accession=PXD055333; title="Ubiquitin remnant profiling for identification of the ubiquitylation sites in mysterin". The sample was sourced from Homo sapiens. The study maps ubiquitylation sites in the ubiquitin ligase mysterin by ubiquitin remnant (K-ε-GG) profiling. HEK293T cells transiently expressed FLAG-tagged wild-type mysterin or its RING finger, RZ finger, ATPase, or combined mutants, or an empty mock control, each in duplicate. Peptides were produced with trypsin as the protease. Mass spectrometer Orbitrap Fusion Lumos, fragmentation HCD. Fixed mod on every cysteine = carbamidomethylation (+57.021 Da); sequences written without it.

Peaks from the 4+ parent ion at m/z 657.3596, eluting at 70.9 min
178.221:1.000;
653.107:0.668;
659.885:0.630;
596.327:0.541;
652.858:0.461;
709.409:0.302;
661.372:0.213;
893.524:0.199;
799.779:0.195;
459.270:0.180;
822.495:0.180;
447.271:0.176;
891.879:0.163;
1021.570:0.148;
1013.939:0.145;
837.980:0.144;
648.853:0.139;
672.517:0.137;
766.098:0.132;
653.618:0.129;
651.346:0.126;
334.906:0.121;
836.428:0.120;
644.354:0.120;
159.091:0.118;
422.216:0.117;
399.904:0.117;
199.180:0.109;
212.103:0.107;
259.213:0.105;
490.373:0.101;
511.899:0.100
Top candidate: QTTSNLGHLNK(gg)PSIQALIHGLNR, 0.99
Modifications: a diglycine remnant of ubiquitin on K11 | Elemental formula: C112H188N38O35 | Monoisotopic mass: 2625.4099 Da
Identified fragments:
- precursor-NH3++++, 653.11
- y12++, 659.89
- y5+, 596.33
- precursor-H2O++++, 652.86
- y6+, 709.41
- y17+++, 661.37
- y8+, 893.52
- y21+++, 799.78
- y4+, 459.27
- y7+, 822.50
- y8++, 447.27
- y9+, 1021.57
- y14++, 837.98
- y20+++, 766.10
- int. NLGH, 422.22
- b2-H2O+, 212.10